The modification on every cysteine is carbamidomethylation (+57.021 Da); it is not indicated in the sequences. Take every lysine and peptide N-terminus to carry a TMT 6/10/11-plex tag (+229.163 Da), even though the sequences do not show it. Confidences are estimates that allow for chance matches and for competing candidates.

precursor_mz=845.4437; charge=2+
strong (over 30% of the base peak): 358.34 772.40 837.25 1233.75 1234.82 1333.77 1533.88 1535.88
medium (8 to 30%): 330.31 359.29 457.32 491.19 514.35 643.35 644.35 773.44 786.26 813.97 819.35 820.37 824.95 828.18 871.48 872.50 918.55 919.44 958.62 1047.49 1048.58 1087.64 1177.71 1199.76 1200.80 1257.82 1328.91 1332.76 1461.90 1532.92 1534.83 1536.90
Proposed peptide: QVGEEVSQLGAGMR
Match confidence: near certain
Protein's organism: Paratrimastix pyriformis; Order not fixed by the main ion series: Q8-L9, G10-R14
Fragment annotation: 330.31 (a1); 358.34 (b1); 359.29 (b1 13C); 457.32 (b2); 491.19 (y5); 514.35 (b3); 643.35 (b4); 644.35 (b4 13C); 772.40 (b5); 773.44 (b5 13C); 819.35 (y8); 871.48 (b6); 872.50 (b6 13C); 918.55 (y9); 919.44 (y9 13C); 958.62 (b7); 1047.49 (y10); 1199.76 (b9); 1233.75 (y12); 1332.76 (y13)

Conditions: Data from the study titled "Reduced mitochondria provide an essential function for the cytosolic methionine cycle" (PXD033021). Sample species: Paratrimastix pyriformis. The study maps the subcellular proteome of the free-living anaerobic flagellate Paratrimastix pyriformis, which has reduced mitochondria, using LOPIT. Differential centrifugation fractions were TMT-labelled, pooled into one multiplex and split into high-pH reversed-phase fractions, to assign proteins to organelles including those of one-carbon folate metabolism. The sample: material: cells; tmt channels: differential centrifugation subcellular fractions (LOPIT). The digesting enzyme was trypsin. Acquisition details: instrument Orbitrap Fusion, fragmentation CID. Fragment m/z values are accurate only to about 0.5.